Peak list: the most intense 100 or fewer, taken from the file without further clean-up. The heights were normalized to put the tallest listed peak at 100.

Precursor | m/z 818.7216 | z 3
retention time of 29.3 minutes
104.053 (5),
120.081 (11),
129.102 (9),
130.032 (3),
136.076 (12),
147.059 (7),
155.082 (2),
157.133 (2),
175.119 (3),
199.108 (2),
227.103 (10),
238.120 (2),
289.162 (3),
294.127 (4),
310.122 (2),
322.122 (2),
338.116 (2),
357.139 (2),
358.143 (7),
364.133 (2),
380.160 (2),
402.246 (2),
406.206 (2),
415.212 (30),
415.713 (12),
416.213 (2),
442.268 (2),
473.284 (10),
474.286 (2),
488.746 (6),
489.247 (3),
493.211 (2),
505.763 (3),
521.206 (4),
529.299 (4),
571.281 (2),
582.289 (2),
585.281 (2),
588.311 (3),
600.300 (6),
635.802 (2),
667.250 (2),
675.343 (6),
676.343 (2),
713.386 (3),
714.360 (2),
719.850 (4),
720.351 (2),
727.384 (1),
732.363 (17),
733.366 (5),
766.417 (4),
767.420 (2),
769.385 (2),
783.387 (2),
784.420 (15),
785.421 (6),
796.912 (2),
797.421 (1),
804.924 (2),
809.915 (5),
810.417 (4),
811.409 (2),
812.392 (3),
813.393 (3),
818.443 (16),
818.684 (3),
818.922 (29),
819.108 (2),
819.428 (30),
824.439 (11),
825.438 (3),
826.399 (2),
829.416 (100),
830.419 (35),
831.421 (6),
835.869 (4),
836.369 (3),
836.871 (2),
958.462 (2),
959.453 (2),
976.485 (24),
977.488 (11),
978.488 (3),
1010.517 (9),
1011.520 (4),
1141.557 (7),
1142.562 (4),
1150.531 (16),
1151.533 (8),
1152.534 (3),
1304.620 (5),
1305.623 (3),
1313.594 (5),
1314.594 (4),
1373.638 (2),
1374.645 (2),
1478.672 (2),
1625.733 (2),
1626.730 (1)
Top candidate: ALKESPSAPEMYC[Propionamide]FPGSDAINR [fairly high]
Molecular formula: C106H164N28O35S2; Calculated monoisotopic mass: 2453.1355 Da; Precursor mass error: +3.0 ppm; Explained intensity: 74%; Bond coverage: 16 of 21; Precursor neutral mass: 2453.143 Da; Residues the ladder does not order: A1-E4, P6-S7, P9-E10
Identified fragments: 829.416 (y8), 830.419 (y8 isotope), 415.212 (y8++), 976.485 (y9), 732.363 (y7), 1150.531 (y10), 784.420 (b8), 136.076 (Y immonium), 415.713 (y8++ isotope), 120.081 (F immonium), 977.488 (y9 isotope), 473.284 (y4), 227.103 (int(PE)), 1010.517 (b10), 1151.533 (y10 isotope), 1141.557 (b11), 358.143 (int(PEM)), 831.421 (y8 2nd isotope), 488.746 (y9++), 675.343 (y6), 785.421 (b8 isotope), 1313.594 (y11), 733.366 (y7 isotope), 104.053 (M immonium), 1304.620 (b12), 529.299 (b5), 766.417 (b8-H2O), 1011.520 (b10 isotope), 521.206 (int(PEMY)), 294.127 (int(C[Propionamide]F-CO)), 1314.594 (y11 isotope), 1142.562 (b11 isotope), 835.869 (y14++), 588.311 (y5), 812.392 (y8-NH3), 505.763 (b10++), 1305.623 (b12 isotope), 836.369 (y14++ isotope), 1152.534 (y10 2nd isotope), 175.119 (y1), 289.162 (y2), 813.393 (y8-NH3 isotope), 489.247 (y9++ isotope), 713.386 (b7), 978.488 (y9 2nd isotope), 157.133 (a2), 406.206 (y8-H2O++), 474.286 (y4 isotope), 811.409 (y8-H2O), 416.213 (y8++ 2nd isotope), 199.108 (int(PE-CO)), 959.453 (y9-NH3), 357.139 (int(PGSD)), 571.281 (b11++), 676.343 (y6 isotope), 155.082 (int(PG)), 1625.733 (b14), 402.246 (y3), 338.116 (int(YC[Propionamide])), 1478.672 (b13), 714.360 (y7-H2O), 767.420 (b8-H2O isotope), 442.268 (b4), 836.871 (y14++ 2nd isotope), 322.122 (int(C[Propionamide]F)), 310.122 (int(YC[Propionamide]-CO)), 1626.730 (b14 isotope)

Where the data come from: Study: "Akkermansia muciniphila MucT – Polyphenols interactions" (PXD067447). Source organism: Akkermansia muciniphila ATCC BAA-835. Conditions of this sample: strain: MucT (ATCC BAA-835); material: cells; medium: basal medium; treatment: vehicle control; time: 21 h. The peptides result from digestion with trypsin. MS instrument: Orbitrap Exploris 480 | fragmentation: HCD.